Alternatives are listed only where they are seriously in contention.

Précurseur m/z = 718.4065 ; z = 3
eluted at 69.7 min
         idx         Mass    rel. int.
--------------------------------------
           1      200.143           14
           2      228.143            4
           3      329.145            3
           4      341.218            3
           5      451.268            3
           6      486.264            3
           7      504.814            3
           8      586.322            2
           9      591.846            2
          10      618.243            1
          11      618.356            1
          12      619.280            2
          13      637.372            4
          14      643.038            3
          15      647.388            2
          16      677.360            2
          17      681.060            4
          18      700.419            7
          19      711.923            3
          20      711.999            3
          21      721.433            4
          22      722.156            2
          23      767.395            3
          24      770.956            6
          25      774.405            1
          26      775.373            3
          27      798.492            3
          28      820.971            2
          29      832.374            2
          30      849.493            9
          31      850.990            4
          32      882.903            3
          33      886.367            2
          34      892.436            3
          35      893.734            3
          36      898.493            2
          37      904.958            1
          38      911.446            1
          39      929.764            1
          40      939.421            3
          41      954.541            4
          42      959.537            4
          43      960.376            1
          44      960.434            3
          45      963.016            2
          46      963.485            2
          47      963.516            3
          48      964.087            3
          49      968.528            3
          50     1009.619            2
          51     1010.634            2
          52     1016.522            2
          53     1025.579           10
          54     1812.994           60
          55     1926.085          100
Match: unknown

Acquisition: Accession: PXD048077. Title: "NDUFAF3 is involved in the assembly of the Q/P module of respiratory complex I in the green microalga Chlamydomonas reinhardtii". Derived from Chlamydomonas reinhardtii. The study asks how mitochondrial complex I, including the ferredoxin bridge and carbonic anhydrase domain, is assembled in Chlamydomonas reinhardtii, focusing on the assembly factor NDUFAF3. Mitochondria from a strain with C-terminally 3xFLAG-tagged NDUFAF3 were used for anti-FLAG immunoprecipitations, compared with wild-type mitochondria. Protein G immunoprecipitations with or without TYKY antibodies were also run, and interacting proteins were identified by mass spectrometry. Sample conditions: material: purified mitochondria; extract: immunoprecipitation eluate. Cleavage enzyme: trypsin. MS instrument: Q Exactive.